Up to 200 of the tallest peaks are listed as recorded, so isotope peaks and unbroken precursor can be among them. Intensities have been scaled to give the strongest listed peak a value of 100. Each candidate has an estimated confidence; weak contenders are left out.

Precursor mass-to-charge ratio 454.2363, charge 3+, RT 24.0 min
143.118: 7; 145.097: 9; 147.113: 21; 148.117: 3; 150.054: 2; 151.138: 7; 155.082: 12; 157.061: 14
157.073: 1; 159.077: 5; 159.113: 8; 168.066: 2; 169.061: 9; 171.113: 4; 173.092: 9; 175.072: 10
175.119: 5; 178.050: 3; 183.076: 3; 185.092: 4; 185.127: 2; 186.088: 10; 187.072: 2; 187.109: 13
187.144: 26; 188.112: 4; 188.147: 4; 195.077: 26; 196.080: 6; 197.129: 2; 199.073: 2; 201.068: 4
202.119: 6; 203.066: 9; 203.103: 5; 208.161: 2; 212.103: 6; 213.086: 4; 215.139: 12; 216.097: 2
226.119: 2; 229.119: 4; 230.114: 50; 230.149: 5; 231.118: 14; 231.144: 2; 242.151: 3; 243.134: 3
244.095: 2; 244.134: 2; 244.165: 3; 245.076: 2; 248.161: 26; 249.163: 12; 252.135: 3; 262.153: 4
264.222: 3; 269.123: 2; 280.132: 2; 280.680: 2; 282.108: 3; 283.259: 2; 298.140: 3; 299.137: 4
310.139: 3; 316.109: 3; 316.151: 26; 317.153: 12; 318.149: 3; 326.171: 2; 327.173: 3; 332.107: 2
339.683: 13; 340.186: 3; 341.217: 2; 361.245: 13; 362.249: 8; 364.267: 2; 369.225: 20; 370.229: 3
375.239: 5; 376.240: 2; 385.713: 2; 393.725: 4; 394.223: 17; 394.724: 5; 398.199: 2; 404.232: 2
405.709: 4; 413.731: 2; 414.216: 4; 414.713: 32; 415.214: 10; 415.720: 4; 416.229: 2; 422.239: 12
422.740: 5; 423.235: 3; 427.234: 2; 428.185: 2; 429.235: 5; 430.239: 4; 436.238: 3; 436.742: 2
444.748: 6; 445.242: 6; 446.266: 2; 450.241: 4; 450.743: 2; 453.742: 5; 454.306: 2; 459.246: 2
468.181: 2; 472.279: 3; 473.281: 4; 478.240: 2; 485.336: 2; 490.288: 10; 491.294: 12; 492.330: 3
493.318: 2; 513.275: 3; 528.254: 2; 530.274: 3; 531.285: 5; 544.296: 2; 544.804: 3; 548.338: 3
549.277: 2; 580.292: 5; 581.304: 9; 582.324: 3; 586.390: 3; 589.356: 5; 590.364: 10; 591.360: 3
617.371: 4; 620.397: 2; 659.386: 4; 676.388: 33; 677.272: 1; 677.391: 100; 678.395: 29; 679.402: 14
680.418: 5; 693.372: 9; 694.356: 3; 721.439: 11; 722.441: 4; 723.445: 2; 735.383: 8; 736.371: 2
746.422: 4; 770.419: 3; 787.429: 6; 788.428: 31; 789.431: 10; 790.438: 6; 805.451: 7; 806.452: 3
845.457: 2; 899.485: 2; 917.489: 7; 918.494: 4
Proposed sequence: no confident match

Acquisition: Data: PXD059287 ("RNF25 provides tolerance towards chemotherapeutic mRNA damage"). This sample is of Homo sapiens origin. The study asks how cells tolerate RNA damage caused by the chemotherapeutic nucleoside analogue azacytidine, and identifies RNF25 as a resistance factor and GCN1/GCN2 as mediators of the integrated stress response. Triple-SILAC-labelled HAP1 cells of different genotypes (control AAVS, RNF25, GCN1 or GCN2 knockout) were treated with cytidine or azacytidine for 4 hours. Labels were pooled, and ubiquitylome (diGly) and phosphoproteome enrichments were analysed. Sample conditions: strain: HAP1; material: cells; dose: 5 µM; time: 4 hours; extract: diGly (ubiquitin remnant) peptide enrichment. The peptides result from digestion with trypsin. These are HCD spectra acquired on Q Exactive Plus.